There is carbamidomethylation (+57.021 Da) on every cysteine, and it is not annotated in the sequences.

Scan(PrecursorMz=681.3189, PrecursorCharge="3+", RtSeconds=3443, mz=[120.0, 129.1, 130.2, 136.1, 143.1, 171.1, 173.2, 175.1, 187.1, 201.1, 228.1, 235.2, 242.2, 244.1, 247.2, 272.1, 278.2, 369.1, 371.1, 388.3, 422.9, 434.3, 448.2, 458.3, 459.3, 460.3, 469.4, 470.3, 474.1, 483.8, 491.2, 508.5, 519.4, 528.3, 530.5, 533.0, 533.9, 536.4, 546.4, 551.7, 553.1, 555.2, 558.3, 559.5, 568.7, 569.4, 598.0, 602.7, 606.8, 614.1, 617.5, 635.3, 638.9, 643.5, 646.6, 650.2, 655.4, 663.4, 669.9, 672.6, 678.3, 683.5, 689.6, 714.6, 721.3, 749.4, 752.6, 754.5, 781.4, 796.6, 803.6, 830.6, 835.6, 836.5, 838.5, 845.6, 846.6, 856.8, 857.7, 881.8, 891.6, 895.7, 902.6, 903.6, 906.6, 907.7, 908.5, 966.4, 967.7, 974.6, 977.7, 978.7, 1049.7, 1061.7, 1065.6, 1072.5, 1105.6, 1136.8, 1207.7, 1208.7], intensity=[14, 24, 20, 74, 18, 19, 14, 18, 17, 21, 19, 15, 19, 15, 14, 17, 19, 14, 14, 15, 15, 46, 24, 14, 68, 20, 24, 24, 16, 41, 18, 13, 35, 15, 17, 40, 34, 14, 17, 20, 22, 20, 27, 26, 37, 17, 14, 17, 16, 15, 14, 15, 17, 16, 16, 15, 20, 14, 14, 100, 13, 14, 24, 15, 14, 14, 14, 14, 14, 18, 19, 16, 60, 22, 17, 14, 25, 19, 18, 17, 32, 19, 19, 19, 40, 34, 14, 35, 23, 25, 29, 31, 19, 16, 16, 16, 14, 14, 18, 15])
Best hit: YGCM(ox)HMVAVAAYNVGNIR (prob. 0.55); or YGCMHM(ox)VAVAAYNVGNIR (prob. 0.45)
Source protein: Phosphatidylserine decarboxylase proenzyme, mitochondrial (TGME49_225550, S8F0R8)
Residues: 314-331
Protein's organism: Toxoplasma gondii
Explained peaks for the leading candidate: 136.1 -> Imm-Y | 175.1 -> y1 | 448.2 -> b7++ | 459.3 -> y4 | 460.3 -> y4 13C | 483.8 -> b8++ | 528.3 -> b4 | 533.0 -> b9++ | 558.3 -> y5 | 568.7 -> b10++ | 655.4 -> y6-NH3 | 672.6 -> y6 | 689.6 -> y13++ | 835.6 -> y7 | 836.5 -> y7 13C | 906.6 -> y8 | 966.4 -> b8 | 977.7 -> y9 | 1065.6 -> b9 | 1207.7 -> b11 | 1208.7 -> b11 13C

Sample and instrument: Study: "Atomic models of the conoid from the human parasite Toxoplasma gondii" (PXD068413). The sample material stems from Toxoplasma gondii. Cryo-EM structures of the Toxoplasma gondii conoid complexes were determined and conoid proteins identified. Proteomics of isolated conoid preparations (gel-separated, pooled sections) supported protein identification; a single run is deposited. enzyme=trypsin. Which instrument? Orbitrap Eclipse. MS2 resolution: low (0.5 m/z tolerance).